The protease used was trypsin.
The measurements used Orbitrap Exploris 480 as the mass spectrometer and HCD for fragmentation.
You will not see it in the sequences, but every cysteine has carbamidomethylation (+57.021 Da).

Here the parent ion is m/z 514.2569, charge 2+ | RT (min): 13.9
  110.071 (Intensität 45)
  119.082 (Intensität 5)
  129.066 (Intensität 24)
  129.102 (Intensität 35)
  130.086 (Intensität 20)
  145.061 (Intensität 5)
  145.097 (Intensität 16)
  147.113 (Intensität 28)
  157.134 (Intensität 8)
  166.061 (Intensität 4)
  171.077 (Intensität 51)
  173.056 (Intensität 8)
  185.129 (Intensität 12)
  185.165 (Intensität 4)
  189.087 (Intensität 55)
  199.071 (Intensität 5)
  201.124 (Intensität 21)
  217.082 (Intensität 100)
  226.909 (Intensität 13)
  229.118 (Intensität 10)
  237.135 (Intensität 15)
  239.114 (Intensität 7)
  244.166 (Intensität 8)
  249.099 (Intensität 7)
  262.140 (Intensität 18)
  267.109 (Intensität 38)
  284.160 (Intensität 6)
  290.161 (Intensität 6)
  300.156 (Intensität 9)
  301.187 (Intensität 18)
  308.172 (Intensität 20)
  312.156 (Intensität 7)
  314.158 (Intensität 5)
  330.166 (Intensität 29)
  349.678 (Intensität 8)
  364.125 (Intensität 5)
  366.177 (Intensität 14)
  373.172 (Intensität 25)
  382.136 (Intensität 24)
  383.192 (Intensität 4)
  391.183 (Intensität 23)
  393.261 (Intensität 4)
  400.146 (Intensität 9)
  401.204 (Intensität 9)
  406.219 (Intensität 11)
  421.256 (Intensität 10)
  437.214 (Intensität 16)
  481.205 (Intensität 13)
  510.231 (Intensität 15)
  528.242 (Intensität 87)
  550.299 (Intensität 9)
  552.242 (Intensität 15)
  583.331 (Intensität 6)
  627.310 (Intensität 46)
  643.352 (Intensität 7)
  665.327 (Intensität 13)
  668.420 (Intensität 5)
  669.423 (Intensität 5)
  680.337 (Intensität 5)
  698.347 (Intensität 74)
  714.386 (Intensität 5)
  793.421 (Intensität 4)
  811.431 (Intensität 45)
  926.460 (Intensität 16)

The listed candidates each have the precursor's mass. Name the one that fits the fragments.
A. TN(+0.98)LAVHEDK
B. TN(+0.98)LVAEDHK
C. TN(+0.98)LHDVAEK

Answer A: TN(+0.98)LAVHEDK.

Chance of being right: 99%
Peaks accounted for: 110.071 is H immonium, 129.102 is y_1-H2O, 130.086 is y_1-NH3, 147.113 is y_1, 157.134 is int. LA-CO, 185.129 is int. LA, 189.087 is a_2, 199.071 is b_2-H2O, 201.124 is int. N(+0.98)L-CO, 217.082 is b_2, 229.118 is int. N(+0.98)L, 237.135 is int. VH, 239.114 is int. HE-CO, 249.099 is int. HE-H2O, 262.140 is y_2, 267.109 is int. HE, 300.156 is int. N(+0.98)LA, 308.172 is int. AVH, 312.156 is b_3-H2O, 314.158 is y_5²⁺, 330.166 is b_3, 349.678 is y_6²⁺, 364.125 is int. HED-H2O, 366.177 is int. VHE, 373.172 is y_3-H2O, 382.136 is int. HED, 383.192 is b_4-H2O, 391.183 is y_3, 401.204 is b_4, 406.219 is y_7²⁺, 421.256 is int. LAVH, 437.214 is int. AVHE, 481.205 is int. VHED, 510.231 is y_4-H2O, 528.242 is y_4, 627.310 is y_5, 680.337 is y_6-H2O, 698.347 is y_6, 793.421 is y_7-H2O, 811.431 is y_7, 926.460 is y_8